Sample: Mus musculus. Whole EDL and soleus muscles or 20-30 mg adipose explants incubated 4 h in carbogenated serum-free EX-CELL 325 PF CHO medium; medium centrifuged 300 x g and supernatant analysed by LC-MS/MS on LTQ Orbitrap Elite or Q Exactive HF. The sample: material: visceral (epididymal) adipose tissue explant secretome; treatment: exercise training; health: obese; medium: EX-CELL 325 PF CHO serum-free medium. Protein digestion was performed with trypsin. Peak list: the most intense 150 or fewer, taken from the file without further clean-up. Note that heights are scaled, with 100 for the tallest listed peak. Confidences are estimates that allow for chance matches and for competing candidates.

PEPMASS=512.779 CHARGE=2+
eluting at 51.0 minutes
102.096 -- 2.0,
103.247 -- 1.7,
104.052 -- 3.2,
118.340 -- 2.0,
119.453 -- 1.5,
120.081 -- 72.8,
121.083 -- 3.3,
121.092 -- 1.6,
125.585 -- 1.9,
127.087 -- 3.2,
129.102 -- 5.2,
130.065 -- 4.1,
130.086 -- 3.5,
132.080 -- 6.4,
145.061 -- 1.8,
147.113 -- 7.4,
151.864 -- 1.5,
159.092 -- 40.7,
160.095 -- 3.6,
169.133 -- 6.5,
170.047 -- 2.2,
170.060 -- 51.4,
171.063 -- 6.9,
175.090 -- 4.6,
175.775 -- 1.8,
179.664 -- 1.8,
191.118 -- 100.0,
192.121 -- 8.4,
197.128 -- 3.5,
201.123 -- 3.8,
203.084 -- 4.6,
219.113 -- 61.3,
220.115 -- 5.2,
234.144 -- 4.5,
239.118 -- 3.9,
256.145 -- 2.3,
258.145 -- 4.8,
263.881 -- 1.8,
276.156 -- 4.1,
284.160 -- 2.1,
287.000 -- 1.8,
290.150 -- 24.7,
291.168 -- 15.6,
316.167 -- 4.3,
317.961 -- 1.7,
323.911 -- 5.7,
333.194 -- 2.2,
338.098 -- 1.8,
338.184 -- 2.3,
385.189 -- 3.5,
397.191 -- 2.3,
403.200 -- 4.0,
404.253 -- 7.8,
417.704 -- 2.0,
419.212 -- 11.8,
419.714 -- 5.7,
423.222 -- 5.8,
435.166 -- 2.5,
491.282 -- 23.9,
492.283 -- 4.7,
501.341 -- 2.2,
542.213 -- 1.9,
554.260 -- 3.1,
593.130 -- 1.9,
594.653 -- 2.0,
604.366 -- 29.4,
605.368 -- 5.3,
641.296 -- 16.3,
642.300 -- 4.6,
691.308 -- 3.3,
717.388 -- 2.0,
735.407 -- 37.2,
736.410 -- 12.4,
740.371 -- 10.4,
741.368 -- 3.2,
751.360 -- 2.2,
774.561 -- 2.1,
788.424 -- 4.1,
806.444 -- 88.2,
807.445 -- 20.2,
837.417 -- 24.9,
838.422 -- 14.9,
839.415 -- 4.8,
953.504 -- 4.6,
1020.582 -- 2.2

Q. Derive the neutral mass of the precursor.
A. Subtract 1.00728 from the m/z and multiply the result by 2: 1023.543 Da.

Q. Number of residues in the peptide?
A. It contains 10 residues.

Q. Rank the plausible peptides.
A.
1) AFAMLSLGSK 99%

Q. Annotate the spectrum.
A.
104.052: immonium M
120.081: immonium F
121.083: immonium F isotope
129.102: y1-H2O
130.086: y1-NH3
145.061: internal GS
147.113: y1
175.090: internal AM-CO
191.118: a2
192.121: a2 isotope
201.123: internal LS
203.084: internal AM
219.113: b2
220.115: b2 isotope
234.144: y2
258.145: internal SLG
290.150: b3
291.168: y3
316.167: internal AML
403.200: internal AMLS
404.253: y4
491.282: y5
492.283: y5 isotope
604.366: y6
605.368: y6 isotope
735.407: y7
736.410: y7 isotope
806.444: y8
807.445: y8 isotope
953.504: y9

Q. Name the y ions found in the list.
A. y1, y2, y3, y4, y5, y6, y7, y8 and y9.

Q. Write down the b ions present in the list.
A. b2 and b3.

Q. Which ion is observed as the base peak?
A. Peak m/z 191.118 -> a2: the first 2 residues (AF), charge 1+, minus CO.

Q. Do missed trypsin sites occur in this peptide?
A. It has none.